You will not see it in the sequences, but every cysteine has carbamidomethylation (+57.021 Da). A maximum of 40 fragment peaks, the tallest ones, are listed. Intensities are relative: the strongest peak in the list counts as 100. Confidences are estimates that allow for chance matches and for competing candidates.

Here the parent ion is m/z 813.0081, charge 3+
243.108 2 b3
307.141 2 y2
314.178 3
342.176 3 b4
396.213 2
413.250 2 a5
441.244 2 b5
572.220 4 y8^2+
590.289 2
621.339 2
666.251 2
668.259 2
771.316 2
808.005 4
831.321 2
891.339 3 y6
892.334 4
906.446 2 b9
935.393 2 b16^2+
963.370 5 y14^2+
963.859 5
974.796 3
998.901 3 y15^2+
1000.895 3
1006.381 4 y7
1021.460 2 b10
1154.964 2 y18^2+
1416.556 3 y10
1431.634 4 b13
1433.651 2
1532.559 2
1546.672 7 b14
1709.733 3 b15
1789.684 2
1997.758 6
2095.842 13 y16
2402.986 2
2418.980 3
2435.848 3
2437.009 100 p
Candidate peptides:
#1 GANVVAHEQN[+0.9840]SWHDYCFNCK, good
Modified residues: deamidation on N10
Chemical formula: C104H145N31O34S2
Mass error: +0.5 ppm
Matched intensity: 75%
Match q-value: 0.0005
Taxon: Mus musculus
Observed mass: 2436.002 Da
Residues the ladder does not order: G1-A2, H7-Q9, S11-W12, F17-N18, C19-K20

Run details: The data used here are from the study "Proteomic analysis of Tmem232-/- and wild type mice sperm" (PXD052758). The sample analysed here came from Mus musculus. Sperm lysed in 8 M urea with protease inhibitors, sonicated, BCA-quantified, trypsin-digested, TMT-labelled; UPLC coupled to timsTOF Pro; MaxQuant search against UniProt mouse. The sample: material: sperm from caudal epididymis; time: 8 weeks old; multiplexed genotypes: Tmem232 knockout and wild type. The sample was digested using trypsin. Spectra were acquired on timsTOF Pro. Fragment m/z values are singly charged equivalents where a charge could be assigned, and as recorded otherwise.